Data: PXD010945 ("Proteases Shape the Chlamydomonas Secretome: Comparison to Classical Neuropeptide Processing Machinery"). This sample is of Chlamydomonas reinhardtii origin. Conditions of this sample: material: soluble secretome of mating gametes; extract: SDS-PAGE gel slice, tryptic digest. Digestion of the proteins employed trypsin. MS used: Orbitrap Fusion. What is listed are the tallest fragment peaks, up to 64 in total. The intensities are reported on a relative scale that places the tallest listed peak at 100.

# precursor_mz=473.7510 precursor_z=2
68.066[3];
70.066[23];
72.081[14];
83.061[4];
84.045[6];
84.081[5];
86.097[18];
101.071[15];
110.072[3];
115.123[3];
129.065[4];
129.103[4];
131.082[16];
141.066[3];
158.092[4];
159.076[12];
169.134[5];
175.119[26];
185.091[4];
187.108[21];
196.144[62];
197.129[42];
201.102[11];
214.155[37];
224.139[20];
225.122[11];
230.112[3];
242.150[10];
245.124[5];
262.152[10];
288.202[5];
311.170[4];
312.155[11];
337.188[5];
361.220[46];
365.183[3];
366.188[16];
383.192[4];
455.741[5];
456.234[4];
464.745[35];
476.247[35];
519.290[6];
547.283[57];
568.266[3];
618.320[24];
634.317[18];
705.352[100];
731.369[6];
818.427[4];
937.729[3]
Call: QLSAADVSR (99%)
Theoretical neutral mass: 945.4880 Da
Bond coverage: 7 of 8
Peak annotations: 72.081 = imm V; 84.045 = imm Q-NH3; 86.097 = imm L/I; 101.071 = a1+; 131.082 = int. SA-CO; 141.066 = int. SA-H2O; 158.092 = y1-NH3+; 159.076 = int. SA; 175.119 = y1+; 187.108 = int. VS; 214.155 = a2+; 224.139 = b2-H2O+; 225.122 = b2-NH3+; 230.112 = y4-NH3++; 242.150 = b2+; 245.124 = y2-NH3+; 262.152 = y2+; 311.170 = b3-H2O+; 312.155 = b3-NH3+; 361.220 = y3+; 383.192 = b4-NH3+; 464.745 = parent-H2O++; 476.247 = y4+; 547.283 = y5+; 618.320 = y6+; 705.352 = y7+